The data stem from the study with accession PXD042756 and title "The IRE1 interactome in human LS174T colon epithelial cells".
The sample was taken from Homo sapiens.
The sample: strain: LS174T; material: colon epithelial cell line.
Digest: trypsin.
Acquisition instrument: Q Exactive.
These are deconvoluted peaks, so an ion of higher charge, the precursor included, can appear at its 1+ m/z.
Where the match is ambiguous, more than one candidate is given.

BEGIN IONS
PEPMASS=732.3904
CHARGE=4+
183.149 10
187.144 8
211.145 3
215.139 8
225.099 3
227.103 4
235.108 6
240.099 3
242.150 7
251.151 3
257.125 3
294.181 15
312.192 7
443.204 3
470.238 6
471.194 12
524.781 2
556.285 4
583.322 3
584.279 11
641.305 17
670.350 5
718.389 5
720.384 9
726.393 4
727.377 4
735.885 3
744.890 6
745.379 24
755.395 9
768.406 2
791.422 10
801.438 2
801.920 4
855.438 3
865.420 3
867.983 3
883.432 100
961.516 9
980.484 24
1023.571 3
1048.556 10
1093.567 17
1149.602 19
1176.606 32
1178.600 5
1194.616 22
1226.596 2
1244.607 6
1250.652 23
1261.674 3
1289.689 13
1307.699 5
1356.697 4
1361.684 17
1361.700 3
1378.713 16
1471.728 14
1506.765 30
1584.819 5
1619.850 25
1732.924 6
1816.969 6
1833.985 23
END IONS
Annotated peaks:
m/z 470.24: y(4)
m/z 583.32: y(5) +L
m/z 720.38: y(6) +H
m/z 791.42: y(7) +A
m/z 961.52: y(9) +GL
m/z 1048.56: y(10) +S
m/z 524.78: y(10) 2+
m/z 1149.60: y(11) +T
m/z 1250.65: y(12) +T
m/z 1378.71: y(13) +Q
m/z 1506.77: y(14) +Q
m/z 1619.85: y(15) +L
m/z 1732.92: y(16) +L
m/z 1833.99: y(17) +T
m/z 471.19: b(4)
m/z 584.28: b(5) +L
m/z 641.31: b(6) +G
m/z 883.43: b(8) +LE
m/z 980.48: b(9) +P
m/z 1093.57: b(10) +I
m/z 1194.62: b(11) +T
m/z 1307.70: b(12) +L
m/z 1361.68: y(13)-NH3
m/z 744.89: y(14)-H2O 2+
m/z 745.38: y(14)-NH3 2+
m/z 801.92: y(15)-NH3 2+
m/z 1816.97: y(17)-NH3
m/z 865.42: b(8)-H2O
m/z 1176.61: b(11)-H2O
m/z 1289.69: b(12)-H2O
m/z 235.11: a(2)
m/z 443.20: a(4)
m/z 556.29: a(5)
m/z 855.44: a(8)
m/z 183.15: int. PI-CO
m/z 187.14: int. IT-CO
m/z 211.15: int. PI
m/z 215.14: int. IT
m/z 225.10: int. HS
m/z 227.10: int. EP
m/z 242.15: int. LQ
m/z 251.15: int. HL
m/z 257.13: int. QQ
m/z 294.18: int. PIT-H2O
m/z 312.19: int. PIT
Peptide: DFAHLGLEPITLLQQTTSGLAHLHSLN, probability 0.99
Modifications: none
Chemical formula: C131H208N36O40
Precursor mass error: -0.8 ppm
Backbone bonds with an ion: 18 of 26
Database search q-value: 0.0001
Observed mass: 2925.532 Da
Specificity: one end was not made by the enzyme
Residues whose order the peaks leave open: D1-H4, L7-E8, G19-L20, H24-N27